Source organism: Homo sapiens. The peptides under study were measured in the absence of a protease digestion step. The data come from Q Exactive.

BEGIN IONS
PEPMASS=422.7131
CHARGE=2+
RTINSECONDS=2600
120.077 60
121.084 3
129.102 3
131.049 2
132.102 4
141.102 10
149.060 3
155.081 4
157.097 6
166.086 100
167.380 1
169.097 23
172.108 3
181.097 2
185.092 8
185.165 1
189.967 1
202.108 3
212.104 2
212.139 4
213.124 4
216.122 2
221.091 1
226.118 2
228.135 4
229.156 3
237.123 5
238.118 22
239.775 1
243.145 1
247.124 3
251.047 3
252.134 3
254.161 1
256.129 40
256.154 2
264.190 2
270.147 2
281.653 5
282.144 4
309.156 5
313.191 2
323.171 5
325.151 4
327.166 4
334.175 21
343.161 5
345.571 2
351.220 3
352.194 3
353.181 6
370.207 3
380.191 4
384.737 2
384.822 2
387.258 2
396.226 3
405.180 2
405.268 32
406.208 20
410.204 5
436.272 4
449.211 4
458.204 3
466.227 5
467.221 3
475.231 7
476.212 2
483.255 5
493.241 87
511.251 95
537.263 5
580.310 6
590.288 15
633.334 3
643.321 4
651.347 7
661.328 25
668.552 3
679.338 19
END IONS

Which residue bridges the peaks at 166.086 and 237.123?
Spacing 71.037 -> alanine (A), residue mass 71.037.

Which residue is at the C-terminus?
Phenylalanine (F)

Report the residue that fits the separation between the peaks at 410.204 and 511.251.
It works out to 101.047, which fits threonine (T) (residue mass 101.048).

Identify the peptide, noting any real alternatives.
SPAPGTPAF
Probability correct: 0.99
Could also be: none close

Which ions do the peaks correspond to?
141.102 → internal PA-CO
155.081 → internal PG
157.097 → a2
166.086 → y1
169.097 → internal PA
185.092 → b2
226.118 → internal APG
228.135 → a3
237.123 → y2
238.118 → b3-H2O
252.134 → internal TPA-H2O
256.129 → b3
270.147 → internal TPA
323.171 → internal PAPG
327.166 → internal APGT
334.175 → y3
353.181 → b4
410.204 → b5
483.255 → a6
493.241 → b6-H2O
511.251 → b6
590.288 → b7-H2O
651.347 → a8
661.328 → b8-H2O
679.338 → b8

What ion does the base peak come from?
Peak at m/z 166.086, assigned y1: the last residue (F), charge 1+.

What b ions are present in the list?
b2, b3, b4, b5, b6 and b8.